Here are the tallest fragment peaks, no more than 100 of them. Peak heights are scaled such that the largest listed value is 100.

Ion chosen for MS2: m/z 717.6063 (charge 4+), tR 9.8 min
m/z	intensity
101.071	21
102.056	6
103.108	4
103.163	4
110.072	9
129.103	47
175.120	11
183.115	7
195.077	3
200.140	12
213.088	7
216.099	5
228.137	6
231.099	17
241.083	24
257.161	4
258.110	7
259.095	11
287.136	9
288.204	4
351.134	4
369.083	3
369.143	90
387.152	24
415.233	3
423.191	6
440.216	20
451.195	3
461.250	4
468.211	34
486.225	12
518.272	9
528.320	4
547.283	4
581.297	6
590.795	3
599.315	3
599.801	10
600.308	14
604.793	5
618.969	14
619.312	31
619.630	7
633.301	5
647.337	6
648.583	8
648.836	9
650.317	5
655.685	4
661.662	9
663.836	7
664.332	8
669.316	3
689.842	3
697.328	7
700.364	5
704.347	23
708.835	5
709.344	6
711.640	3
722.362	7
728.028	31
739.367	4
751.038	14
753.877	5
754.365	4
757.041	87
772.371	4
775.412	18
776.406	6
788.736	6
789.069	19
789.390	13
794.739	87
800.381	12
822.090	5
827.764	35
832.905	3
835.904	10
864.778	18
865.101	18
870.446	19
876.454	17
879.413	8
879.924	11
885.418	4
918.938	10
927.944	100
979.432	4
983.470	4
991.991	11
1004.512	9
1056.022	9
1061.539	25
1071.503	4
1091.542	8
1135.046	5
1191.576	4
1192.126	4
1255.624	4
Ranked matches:
* EEQVLSAGAKPSAGSEAGHGQTGVTGSQAR 0.99
Modifications: none
Molecular formula: C116H191N39O46
Precursor error: +5.4 ppm
Intensity explained: 74%
Bonds covered: 22 of 29
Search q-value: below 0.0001
From protein: Ribonucleoside-diphosphate reductase (DEACI_0682, A0A8S0VVS0)
Organism: Acididesulfobacillus acetoxydans
Observed mass: 2866.396 Da
Peak labels:
  927.944 y20++
  369.143 b3-H2O
  757.041 y25+++
  794.739 y26+++
  827.764 y27+++
  468.211 b4-H2O
  619.312 y6
  728.028 y24+++
  1061.539 y11
  387.152 b3
  241.083 b2-H2O
  704.347 y23+++
  101.071 Imm-Q
  870.446 y28+++
  775.412 y8
  231.099 a2
  876.454 y9
  600.308 y12++ isotope
  618.969 y20+++
  200.140 internal-AK
  800.381 y17++
  486.225 b4
  991.991 y21++
  259.095 b2
  175.120 y1
  835.904 y18++
  918.938 y20-H2O++
  599.801 y12++
  110.072 Imm-H
  661.662 y21+++
  518.272 y5
  287.136 internal-GQT
  1004.512 y10
  1056.022 y23++
  879.413 y19++
  1091.542 y24++
  664.332 y14++ isotope
  663.836 y14++
  258.110 internal-EQ
  102.056 a1
  228.137 internal-QV
  581.297 b5-H2O
  1135.046 y25++
  216.099 internal-SQ
  700.364 y7-H2O
  547.283 b11-NH3++
  257.161 internal-GAK
  461.250 y4
  885.418 b9
  739.367 b7-H2O
  983.470 y21-NH3++
  1255.624 y13
  1191.576 y26++
  590.795 b12-NH3++
  599.315 b5
  669.316 b6-NH3

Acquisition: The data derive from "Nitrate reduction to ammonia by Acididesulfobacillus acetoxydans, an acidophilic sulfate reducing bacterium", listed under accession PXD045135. The sample derives from Acididesulfobacillus acetoxydans. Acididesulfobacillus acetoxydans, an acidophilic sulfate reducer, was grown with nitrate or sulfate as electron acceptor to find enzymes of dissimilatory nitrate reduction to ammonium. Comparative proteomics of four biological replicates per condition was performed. Experimental condition: strain: DSM 29876; material: cells; medium: anoxic basal medium with glycerol and yeast extract; time: mid-exponential phase; treatment: nitrate as electron acceptor (20 mM nitrate). Proteolysis was carried out with trypsin. Acquisition details: instrument Orbitrap Exploris 480, fragmentation HCD.